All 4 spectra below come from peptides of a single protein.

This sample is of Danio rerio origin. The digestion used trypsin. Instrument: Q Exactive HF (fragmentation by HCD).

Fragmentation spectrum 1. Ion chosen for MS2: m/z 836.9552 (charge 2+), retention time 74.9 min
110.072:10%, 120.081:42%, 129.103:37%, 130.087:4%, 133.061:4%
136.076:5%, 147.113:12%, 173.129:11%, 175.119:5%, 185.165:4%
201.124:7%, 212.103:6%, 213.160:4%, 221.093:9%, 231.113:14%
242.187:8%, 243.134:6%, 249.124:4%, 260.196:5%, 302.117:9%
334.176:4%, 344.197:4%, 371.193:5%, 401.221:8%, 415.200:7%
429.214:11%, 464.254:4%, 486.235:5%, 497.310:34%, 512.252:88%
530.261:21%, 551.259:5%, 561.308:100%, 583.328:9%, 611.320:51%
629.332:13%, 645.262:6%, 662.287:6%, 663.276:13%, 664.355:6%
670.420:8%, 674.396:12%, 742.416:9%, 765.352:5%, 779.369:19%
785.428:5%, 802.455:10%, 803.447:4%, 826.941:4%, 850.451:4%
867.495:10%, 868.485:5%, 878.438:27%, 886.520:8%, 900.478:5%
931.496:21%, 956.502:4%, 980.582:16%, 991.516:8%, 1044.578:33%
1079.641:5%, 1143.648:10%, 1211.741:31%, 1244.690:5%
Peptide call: [-17.0265]-QGLFTVLEQIPGM[+15.9949]IK
Conf.: confident, 99%
Assignments:
147.11	y1
260.20	y2
464.25	y4
561.31	y5
674.40	y6
802.46	y7
931.50	y8
1044.58	y9
1143.65	y10
1244.69	y11
429.21	b4
530.26	b5
629.33	b6
742.42	b7
129.10	y1-H2O
130.09	y1-NH3
242.19	y2-H2O
497.31	y5-CH4SO
785.43	y7-NH3
867.50	y8-CH4SO
980.58	y9-CH4SO
512.25	b5-H2O
611.32	b6-H2O
401.22	a4
173.13	internal TV-CO
185.17	internal VL-CO
201.12	internal TV
213.16	internal VL
231.11	internal FT-H2O
243.13	internal LE
249.12	internal FT
302.12	internal PGM[+15.9949]
371.19	internal LEQ
415.20	internal IPGM[+15.9949]
120.08	F immonium

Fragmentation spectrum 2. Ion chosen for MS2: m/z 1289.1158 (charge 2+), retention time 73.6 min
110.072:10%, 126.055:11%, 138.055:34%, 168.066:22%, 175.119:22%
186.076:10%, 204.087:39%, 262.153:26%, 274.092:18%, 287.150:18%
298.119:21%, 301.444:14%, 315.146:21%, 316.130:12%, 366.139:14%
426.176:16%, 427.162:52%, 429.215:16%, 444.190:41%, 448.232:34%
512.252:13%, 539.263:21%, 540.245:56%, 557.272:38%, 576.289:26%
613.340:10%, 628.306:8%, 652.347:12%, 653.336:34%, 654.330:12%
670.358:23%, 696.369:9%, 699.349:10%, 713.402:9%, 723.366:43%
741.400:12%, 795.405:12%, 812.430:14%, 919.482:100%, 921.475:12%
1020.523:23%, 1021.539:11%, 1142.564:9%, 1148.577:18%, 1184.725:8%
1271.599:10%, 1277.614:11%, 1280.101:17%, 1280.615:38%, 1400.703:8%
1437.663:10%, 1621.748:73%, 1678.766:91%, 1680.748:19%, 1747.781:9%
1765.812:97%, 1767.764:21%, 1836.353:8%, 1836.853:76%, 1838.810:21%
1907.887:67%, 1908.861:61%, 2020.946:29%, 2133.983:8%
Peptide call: QWELLAASGPSC[+57.0215]EQTPVFQWSR
Conf.: confident, 99%
Assignments:
175.12	y1
262.15	y2
448.23	y3
576.29	y4
723.37	y5
919.48	y7
1020.52	y8
1148.58	y9
1277.61	y10
1437.66	y11
1621.75	y13
1678.77	y14
1765.81	y15
1836.85	y16
1907.89	y17
2020.95	y18
315.15	b2
444.19	b3
557.27	b4
670.36	b5
741.40	b6
812.43	b7
1747.78	y15-H2O
298.12	b2-NH3
426.18	b3-H2O
427.16	b3-NH3
539.26	b4-H2O
540.25	b4-NH3
652.35	b5-H2O
653.34	b5-NH3
795.41	b7-NH3
287.15	a2
713.40	a6
1280.10	precursor-H2O++
1280.62	precursor-NH3++
316.13	internal WE
429.22	internal WEL

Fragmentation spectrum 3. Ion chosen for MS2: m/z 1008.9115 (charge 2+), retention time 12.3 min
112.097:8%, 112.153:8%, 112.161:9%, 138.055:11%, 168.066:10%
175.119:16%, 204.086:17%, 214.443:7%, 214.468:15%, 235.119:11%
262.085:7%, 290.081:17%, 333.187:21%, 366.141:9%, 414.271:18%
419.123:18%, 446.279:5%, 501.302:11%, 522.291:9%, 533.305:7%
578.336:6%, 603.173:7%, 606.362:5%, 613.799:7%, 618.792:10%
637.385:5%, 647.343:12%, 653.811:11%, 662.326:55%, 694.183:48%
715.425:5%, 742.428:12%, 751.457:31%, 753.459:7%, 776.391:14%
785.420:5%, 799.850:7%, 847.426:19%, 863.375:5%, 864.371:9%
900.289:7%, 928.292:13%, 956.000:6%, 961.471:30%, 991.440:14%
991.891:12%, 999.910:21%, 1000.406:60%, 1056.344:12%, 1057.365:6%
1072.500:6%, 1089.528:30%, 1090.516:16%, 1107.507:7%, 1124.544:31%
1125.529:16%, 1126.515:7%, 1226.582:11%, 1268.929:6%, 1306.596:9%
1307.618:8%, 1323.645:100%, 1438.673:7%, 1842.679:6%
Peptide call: C[+57.0215]EEC[+57.0215]DPHQNAENSISAR
Conf.: confident, 99%
Assignments:
175.12	y1
333.19	y3
446.28	y4
533.31	y5
647.34	y6
776.39	y7
847.43	y8
961.47	y9
1089.53	y10
1226.58	y11
613.80	y11++
1323.65	y12
662.33	y12++
1438.67	y13
799.85	y14++
864.37	y15++
290.08	b2
419.12	b3
694.18	b5
928.29	b7
1056.34	b8
1842.68	b16
1072.50	y10-NH3
1306.60	y12-NH3
653.81	y12-NH3++
262.09	a2
999.91	precursor-H2O++
1000.41	precursor-NH3++
235.12	internal PH

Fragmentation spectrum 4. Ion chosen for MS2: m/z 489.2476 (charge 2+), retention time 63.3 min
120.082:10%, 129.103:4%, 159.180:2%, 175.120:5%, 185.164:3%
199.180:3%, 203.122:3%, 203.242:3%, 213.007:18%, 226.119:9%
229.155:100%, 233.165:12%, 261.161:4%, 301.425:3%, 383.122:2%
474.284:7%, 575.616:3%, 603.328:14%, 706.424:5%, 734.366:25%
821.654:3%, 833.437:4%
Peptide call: GSVMEWLR
Conf.: confident, 99%
Assignments:
175.12	y1
474.28	y3
603.33	y4
734.37	y5
833.44	y6
226.12	b3-H2O

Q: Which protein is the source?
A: Phospholipase B-like (plbd2, A2RV19).

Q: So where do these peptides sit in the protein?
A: GSVMEWLR (301-308), QGLFTVLEQIPGMIK (355-369), CEECDPHQNAENSISAR (452-468), QWELLAASGPSCEQTPVFQWSR (503-524).

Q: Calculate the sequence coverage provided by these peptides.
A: 62 of 550 residues (11%).